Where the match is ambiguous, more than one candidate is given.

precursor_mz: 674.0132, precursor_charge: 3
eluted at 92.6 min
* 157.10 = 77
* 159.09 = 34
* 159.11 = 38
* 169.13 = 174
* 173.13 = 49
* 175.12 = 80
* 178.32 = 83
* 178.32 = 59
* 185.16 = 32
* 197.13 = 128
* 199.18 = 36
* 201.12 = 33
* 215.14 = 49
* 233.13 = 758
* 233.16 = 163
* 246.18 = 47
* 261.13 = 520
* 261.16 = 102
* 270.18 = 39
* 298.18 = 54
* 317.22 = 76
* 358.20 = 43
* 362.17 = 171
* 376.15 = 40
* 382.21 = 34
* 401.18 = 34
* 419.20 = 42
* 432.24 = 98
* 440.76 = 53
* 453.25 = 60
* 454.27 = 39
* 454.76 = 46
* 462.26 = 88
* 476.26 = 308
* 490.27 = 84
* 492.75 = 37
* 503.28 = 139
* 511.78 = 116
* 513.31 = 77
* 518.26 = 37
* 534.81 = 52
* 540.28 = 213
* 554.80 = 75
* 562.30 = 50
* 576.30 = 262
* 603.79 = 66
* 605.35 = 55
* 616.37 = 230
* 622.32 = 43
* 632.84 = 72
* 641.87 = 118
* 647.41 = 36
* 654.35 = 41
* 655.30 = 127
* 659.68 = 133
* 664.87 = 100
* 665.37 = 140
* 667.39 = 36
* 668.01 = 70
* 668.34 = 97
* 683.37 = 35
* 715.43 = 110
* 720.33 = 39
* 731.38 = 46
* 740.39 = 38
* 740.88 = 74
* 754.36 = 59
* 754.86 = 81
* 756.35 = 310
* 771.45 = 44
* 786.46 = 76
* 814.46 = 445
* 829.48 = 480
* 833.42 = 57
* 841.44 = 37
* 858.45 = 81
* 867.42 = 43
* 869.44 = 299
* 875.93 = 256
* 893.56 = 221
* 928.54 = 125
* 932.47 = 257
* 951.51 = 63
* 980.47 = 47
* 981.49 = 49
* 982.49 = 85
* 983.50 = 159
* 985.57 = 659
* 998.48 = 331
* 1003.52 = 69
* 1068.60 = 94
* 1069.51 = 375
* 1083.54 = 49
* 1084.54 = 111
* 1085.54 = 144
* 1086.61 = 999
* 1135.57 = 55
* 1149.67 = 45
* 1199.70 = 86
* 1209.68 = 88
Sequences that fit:
1) [Carbamyl]-LISRPGFHAELTDYTTR: leaning
Matched peaks:
b1	157.10
y1	175.12
b2	270.18
b8++	476.26
b9++	511.78
b4	513.31
y4	540.28
b10++	576.30
y10++	603.79
b11++	632.84
y5	655.30
b6	667.39
prec-H2O+++	668.01
prec-NH3+++	668.34
b12++	683.37
b13++	740.88
y13++	754.36
y13++ isotope	754.86
y6	756.35
a7	786.46
b7	814.46
y15-NH3++	867.42
y7	869.44
y15++	875.93
y16++	932.47
b8	951.51
y8-H2O	980.47
y8	998.48
y9	1069.51

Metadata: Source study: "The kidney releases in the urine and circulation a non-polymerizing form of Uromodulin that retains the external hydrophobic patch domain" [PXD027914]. The sample: organism: Homo sapiens; method: Orbitrap Fusion Lumos, trypsin digest, EThcD. Proteins were cut into peptides with trypsin. The fragmentation method was HCD.